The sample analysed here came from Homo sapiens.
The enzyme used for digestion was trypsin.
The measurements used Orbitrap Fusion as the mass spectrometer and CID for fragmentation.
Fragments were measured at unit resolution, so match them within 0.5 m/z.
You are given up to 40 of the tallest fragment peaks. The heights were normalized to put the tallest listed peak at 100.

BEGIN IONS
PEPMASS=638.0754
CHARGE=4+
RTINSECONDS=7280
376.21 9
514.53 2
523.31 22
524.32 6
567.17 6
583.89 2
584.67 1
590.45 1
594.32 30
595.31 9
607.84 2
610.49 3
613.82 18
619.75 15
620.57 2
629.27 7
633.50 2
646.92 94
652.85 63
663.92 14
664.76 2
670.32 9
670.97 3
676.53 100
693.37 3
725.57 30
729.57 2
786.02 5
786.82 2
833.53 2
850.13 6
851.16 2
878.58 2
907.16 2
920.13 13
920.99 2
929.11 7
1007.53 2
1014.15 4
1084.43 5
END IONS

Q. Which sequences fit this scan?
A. [TMT6plex]-GWGPHC[Carbamidomethyl]EIC[Carbamidomethyl]PFQGTVAFK[TMT6plex] (firm)

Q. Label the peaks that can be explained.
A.
376.21,y1
523.31,y2
594.32,y3
693.37,y4
583.89,b8^2
663.92,b9^2
786.02,b11^2
850.13,b12^2
878.58,b13^2
929.11,b14^2
1014.15,b16^2
920.13,b14-H2O^2
524.32,y2 13C
595.31,y3 13C

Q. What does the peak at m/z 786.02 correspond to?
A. The peak at m/z 786.02 is assigned to b11^2, which represents the first 11 residues (GWGPHCEICPF), charge 2+.

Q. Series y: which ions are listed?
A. y1, y2, y3 and y4.